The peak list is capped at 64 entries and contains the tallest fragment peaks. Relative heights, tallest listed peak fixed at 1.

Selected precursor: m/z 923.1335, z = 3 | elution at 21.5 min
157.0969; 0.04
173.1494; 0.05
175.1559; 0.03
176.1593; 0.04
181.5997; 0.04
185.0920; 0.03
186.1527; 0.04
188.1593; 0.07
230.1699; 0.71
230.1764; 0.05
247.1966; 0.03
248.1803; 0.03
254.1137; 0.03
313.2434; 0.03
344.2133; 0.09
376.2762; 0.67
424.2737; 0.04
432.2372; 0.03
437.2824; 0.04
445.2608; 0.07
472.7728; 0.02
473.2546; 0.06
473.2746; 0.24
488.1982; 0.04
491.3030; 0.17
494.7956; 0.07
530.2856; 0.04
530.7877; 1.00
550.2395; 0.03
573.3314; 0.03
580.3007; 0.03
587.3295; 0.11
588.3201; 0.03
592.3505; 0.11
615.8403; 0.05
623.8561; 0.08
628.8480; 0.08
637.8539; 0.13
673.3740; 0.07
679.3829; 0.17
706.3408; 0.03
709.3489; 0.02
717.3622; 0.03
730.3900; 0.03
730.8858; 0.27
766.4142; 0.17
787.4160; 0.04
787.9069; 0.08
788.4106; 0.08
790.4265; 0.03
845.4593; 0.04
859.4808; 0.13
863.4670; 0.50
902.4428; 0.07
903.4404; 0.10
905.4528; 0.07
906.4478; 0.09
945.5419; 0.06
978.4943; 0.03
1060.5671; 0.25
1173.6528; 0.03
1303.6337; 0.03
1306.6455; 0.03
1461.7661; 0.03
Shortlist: {"[+229.1629]-NEK[+229.1629]DDITADNTNDPSSTDK[+229.1629]": "high, 99%"}
Chemical formula: C105[13C]12H190N27[15N]3O46
Monoisotopic mass: 2766.3764 Da
Error: +0.8 ppm
Share of listed intensity explained: 78%
Cleavages seen: 16 of 18
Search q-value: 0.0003
Source protein: SR-related CTD-associated factor 11 (Scaf11, A0A8I6GKB6)
Residues: 984-1002
Species: Rattus norvegicus
Assigned peaks: 376.2762 is y1; 491.3030 is y2; 592.3505 is y3; 679.3829 is y4; 766.4142 is y5; 863.4670 is y6; 432.2372 is y6++; 978.4943 is y7; 344.2133 is b1; 473.2546 is b2; 945.5419 is b4; 473.2746 is b4++; 1060.5671 is b5; 530.7877 is b5++; 1173.6528 is b6; 587.3295 is b6++; 637.8539 is b7++; 673.3740 is b8++; 730.8858 is b9++; 787.9069 is b10++; 845.4593 is y6-H2O; 628.8480 is b7-H2O++; 445.2608 is a2; 157.0969 is internal PS-CO; 185.0920 is internal PS; 488.1982 is internal PSSTD; 588.3201 is internal K[+229.1629]DD; 717.3622 is internal EK[+229.1629]DD; 230.1699 is cleaved tag; 788.4106 is b10++ iso1

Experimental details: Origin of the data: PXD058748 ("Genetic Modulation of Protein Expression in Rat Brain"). The sample was prepared from Rattus norvegicus. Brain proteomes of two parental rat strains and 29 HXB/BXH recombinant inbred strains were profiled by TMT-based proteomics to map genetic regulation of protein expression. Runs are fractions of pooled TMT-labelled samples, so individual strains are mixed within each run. Sample details: material: whole brain. Proteins were subjected to digestion with trypsin. How were the spectra acquired? On Orbitrap Fusion, using HCD.